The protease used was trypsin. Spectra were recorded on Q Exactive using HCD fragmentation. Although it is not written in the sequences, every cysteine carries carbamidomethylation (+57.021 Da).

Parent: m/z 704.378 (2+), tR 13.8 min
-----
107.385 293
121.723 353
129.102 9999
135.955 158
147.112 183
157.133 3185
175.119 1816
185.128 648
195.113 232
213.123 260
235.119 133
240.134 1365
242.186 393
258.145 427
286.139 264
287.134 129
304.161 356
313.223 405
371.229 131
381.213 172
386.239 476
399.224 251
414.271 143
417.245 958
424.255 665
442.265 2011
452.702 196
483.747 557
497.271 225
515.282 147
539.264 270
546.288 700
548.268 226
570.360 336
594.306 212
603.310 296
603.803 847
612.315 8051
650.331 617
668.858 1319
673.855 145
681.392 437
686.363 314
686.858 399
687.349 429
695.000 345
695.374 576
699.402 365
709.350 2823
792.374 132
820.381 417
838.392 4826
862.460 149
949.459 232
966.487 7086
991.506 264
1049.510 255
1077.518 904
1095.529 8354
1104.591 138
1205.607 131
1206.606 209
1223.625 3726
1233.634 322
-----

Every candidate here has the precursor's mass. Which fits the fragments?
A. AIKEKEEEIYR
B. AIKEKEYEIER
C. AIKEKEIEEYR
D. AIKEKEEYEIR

B, i.e. AIKEKEYEIER.

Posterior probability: 0.99
Ion assignments: 157.133 -> a2 | 175.119 -> y1 | 185.128 -> b2 | 240.134 -> internal KE-H2O | 242.186 -> internal IK | 258.145 -> internal KE | 287.134 -> y2-NH3 | 304.161 -> y2 | 313.223 -> b3 | 371.229 -> internal IKE | 386.239 -> internal KEK | 414.271 -> a4 | 417.245 -> y3 | 424.255 -> b4-H2O | 442.265 -> b4 | 483.747 -> y7++ | 515.282 -> internal KEKE | 539.264 -> y8-H2O++ | 546.288 -> y4 | 548.268 -> y8++ | 570.360 -> b5 | 603.310 -> y9-H2O++ | 603.803 -> y9-NH3++ | 612.315 -> y9++ | 668.858 -> y10++ | 681.392 -> b6-H2O | 695.374 -> prec-H2O++ | 699.402 -> b6 | 709.350 -> y5 | 820.381 -> y6-H2O | 838.392 -> y6 | 862.460 -> b7 | 949.459 -> y7-NH3 | 966.487 -> y7 | 991.506 -> b8 | 1077.518 -> y8-H2O | 1095.529 -> y8 | 1104.591 -> b9 | 1205.607 -> y9-H2O | 1206.606 -> y9-NH3 | 1223.625 -> y9 | 1233.634 -> b10